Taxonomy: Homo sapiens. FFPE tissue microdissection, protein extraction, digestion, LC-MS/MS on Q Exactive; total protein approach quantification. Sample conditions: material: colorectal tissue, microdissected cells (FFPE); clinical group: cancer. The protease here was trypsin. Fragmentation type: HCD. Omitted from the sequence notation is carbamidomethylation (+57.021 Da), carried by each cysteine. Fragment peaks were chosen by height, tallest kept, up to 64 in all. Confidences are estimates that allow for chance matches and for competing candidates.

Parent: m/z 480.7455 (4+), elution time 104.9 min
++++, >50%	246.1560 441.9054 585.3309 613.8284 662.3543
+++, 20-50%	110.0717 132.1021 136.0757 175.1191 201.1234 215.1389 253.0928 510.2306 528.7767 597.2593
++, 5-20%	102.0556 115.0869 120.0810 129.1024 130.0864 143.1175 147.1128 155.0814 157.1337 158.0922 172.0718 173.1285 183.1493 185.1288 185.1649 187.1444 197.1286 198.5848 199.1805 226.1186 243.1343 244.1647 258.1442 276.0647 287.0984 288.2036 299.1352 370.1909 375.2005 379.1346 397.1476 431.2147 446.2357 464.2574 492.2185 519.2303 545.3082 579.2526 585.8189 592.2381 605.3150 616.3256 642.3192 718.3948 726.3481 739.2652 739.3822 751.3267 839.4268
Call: HN[+0.9840]GSLSPGLEARDPLEAR (confidence 99%)
Precursor error: +1.7 ppm
Explained intensity: 66%
Bonds covered: 11 of 17
Protein match: 182 kDa tankyrase-1-binding protein (TNKS1BP1, Q9C0C2)
Position in protein: 1380-1397
Observed mass: 1918.953 Da
Marked peaks: 102.0556 = immonium E | 110.0717 = immonium H | 155.0814 = internal PG | 158.0922 = y1-NH3+ | 173.1285 = internal SL-CO | 175.1191 = y1+ | 201.1234 = internal SL | 215.1389 = internal LE-CO | 243.1343 = internal LE | 246.1560 = y2+ | 253.0928 = b2+ | 258.1442 = internal GSL | 299.1352 = b6++ | 375.2005 = y3+ | 379.1346 = b4-H2O+ | 397.1476 = b4+ | 441.9054 = y12+++ | 464.2574 = y8++ | 492.2185 = b5-H2O+ | 510.2306 = b5+ | 528.7767 = y9++ | 579.2526 = b6-H2O+ | 585.3309 = y5+ | 597.2593 = b6+ | 605.3150 = y11-NH3++ | 613.8284 = y11++ | 662.3543 = y12++